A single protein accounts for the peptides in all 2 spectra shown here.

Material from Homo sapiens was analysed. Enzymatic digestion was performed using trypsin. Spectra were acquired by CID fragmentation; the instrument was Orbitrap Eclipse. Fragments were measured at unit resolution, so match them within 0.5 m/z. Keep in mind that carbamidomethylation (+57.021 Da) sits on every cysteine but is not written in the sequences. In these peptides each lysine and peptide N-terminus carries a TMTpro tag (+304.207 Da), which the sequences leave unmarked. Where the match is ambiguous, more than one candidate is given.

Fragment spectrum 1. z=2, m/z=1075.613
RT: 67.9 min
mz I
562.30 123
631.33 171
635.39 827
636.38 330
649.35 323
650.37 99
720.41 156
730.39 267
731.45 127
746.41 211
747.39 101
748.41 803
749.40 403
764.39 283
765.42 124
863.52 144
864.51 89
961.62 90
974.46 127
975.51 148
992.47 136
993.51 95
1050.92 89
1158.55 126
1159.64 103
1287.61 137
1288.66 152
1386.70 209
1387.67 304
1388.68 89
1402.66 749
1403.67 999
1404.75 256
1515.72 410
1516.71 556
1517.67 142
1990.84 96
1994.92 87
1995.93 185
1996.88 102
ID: GLSSVPEIAEVEPSK
Estimated confidence: almost certain, 99%
Peak identities: 562.30: b(3), 631.33: b(4)-H2O, 635.39: y(3), 636.38: y(3)+i, 649.35: b(4), 650.37: b(4)+i, 720.41: a(5), 730.39: b(5)-H2O, 731.45: b(5)-H2O+i, 746.41: y(4)-H2O, 748.41: b(5), 749.40: b(5)+i, 764.39: y(4), 765.42: y(4)+i, 863.52: y(5), 864.51: y(5)+i, 974.46: b(7), 975.51: y(6)-NH3, 992.47: y(6), 993.51: y(6)+i, 1158.55: b(9), 1159.64: b(9)+i, 1287.61: b(10), 1288.66: y(9)-NH3, 1386.70: b(11), 1402.66: y(10), 1515.72: b(12)

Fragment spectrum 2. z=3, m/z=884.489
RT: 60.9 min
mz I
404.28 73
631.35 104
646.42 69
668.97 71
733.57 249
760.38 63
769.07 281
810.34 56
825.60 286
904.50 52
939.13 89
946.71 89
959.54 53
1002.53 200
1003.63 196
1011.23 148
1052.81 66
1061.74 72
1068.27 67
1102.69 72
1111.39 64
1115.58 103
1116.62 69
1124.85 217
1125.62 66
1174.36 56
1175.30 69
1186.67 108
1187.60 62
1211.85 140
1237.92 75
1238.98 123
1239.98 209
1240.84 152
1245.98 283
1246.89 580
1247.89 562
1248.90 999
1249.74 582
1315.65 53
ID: VLEEEKEAINQETVQQR
Estimated confidence: almost certain, 99%
Peak identities: 404.28: b(1), 631.35: y(5), 646.42: b(3), 668.97: b(6)^2, 733.57: b(7)^2, 760.38: y(6), 769.07: b(8)^2, 825.60: b(9)^2, 904.50: b(5), 939.13: y(13)^2, 946.71: b(11)^2, 1002.53: y(8), 1011.23: b(12)^2, 1052.81: b(13)-H2O^2, 1061.74: b(13)^2, 1068.27: y(15)^2, 1111.39: b(14)^2, 1115.58: y(9), 1116.62: y(9)+i, 1124.85: y(16)^2, 1175.30: b(15)^2, 1186.67: y(10), 1187.60: y(10)+i, 1238.98: b(16)^2, 1315.65: y(11)

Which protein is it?
Microtubule-associated protein 2 (MAP2, P11137).